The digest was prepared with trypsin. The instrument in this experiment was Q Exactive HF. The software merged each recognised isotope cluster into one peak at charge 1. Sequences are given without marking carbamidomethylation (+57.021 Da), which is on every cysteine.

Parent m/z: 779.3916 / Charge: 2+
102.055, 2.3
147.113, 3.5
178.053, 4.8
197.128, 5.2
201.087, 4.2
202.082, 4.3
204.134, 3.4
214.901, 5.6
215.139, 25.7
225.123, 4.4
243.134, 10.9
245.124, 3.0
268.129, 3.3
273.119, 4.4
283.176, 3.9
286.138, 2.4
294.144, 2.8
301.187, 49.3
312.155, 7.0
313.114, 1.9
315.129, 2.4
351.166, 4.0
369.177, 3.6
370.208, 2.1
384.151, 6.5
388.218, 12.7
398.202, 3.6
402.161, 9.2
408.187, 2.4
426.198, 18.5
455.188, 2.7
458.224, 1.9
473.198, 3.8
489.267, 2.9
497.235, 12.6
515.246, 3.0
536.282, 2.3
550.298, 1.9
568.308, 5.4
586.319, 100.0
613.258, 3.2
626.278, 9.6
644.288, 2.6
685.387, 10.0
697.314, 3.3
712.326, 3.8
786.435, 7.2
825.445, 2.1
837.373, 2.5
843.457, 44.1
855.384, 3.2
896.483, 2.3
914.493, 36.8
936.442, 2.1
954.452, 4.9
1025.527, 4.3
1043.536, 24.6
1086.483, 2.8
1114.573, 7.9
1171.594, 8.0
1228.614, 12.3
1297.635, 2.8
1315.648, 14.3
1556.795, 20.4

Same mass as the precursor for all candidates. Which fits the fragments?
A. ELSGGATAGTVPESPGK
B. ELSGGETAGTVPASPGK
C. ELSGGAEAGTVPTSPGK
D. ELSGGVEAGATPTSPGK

It is C, ELSGGAEAGTVPTSPGK. b and y ion matches: 11 for A, 9 for B, 18 for C and 11 for D.

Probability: 99%
Marked peaks:
102.055 a1
147.113 y1
197.128 internal VP
201.087 internal AE
202.082 internal SGG
204.134 y2
215.139 a2
225.123 b2-H2O
243.134 b2
268.129 internal PTS-H2O
273.119 internal SGGA
283.176 y3-H2O
286.138 internal PTS
301.187 y3
312.155 b3-H2O
315.129 internal GGAE
369.177 b4-H2O
370.208 y4-H2O
388.218 y4
426.198 b5-H2O
489.267 y5
497.235 b6-H2O
515.246 b6
568.308 y6-H2O
586.319 y6
626.278 b7-H2O
644.288 b7
685.387 y7
697.314 b8-H2O
786.435 y8
825.445 y9-H2O
843.457 y9
855.384 b10-H2O
896.483 y10-H2O
914.493 y10
954.452 b11-H2O
1025.527 y11-H2O
1043.536 y11
1114.573 y12
1171.594 y13
1228.614 y14
1297.635 y15-H2O
1315.648 y15